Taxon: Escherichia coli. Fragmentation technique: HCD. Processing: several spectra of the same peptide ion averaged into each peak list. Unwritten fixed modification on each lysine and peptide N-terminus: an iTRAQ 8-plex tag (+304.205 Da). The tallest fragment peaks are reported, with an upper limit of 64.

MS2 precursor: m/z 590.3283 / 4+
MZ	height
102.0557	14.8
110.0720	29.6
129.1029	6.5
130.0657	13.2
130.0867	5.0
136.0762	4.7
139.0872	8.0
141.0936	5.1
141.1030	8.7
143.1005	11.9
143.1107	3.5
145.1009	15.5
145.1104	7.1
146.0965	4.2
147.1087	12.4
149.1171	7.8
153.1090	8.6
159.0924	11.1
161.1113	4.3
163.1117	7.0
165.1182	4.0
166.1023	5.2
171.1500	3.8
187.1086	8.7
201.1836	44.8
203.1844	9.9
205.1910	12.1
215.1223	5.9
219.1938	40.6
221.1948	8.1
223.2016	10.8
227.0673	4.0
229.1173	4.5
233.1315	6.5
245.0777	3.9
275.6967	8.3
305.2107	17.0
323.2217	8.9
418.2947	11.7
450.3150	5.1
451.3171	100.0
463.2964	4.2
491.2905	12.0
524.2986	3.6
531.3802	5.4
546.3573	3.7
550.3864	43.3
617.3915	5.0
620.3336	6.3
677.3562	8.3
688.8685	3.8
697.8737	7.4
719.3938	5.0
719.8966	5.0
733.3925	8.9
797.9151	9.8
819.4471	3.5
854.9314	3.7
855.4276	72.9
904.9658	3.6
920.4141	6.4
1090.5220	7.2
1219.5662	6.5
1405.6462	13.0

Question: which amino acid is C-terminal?
Lysine (K)

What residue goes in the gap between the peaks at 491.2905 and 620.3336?
It works out to 129.0431, which fits glutamate (E) (residue mass 129.0426).

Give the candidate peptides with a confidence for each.
WEGITRPYSAEDVVK
Posterior probability: 99%

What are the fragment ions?
102.0557 → imm E
136.0762 → imm Y
159.0924 → imm W
227.0673 → int ED-18
245.0777 → int ED
275.6967 → y2^2+
305.2107 → tag ion
451.3171 → y1
463.2964 → a1
491.2905 → b1
524.2986 → b6^2+
550.3864 → y2
620.3336 → b2
677.3562 → b3
688.8685 → b9-18^2+
697.8737 → b9^2+
733.3925 → b10^2+
797.9151 → b11^2+
855.4276 → b12^2+
904.9658 → b13^2+

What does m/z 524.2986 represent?
The identity of the m/z 524.2986 peak is b6^2+: the first 6 residues (WEGITR), charge 2+.